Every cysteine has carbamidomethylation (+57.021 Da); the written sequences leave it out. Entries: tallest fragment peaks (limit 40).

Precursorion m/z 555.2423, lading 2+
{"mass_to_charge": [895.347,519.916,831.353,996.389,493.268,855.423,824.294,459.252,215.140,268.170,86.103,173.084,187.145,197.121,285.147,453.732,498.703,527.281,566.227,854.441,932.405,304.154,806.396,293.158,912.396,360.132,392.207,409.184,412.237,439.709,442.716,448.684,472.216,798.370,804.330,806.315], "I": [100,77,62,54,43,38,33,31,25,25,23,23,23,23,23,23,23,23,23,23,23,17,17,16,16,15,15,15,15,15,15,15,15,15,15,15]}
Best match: LTAEEM(ox)DER, probability 0.99
Modified residues: oxidation on M6 | Molecular formula: C43H72N12O20S | Calculated monoisotopic mass: 1108.4707 Da | Explained intensity: 39% | Protein: Ras GTPase-activating-like protein IQGAP1 (IQGAP1, P46940) | Position in protein: 26-34 | Measured neutral mass: 1108.470 Da
Peak annotations:
mz,ion
895.35,y7
831.35,y7-64
996.39,y8
824.29,y6
215.14,b2
268.17,b3-18
187.15,a2
498.70,y8^2
566.23,y4
806.32,b7

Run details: In terms of species, the sample is from Homo sapiens. Sample details: material: induced pluripotent stem cells; strain: 32R1-P32. Digestion enzyme: trypsin. The data come from TripleTOF 5600.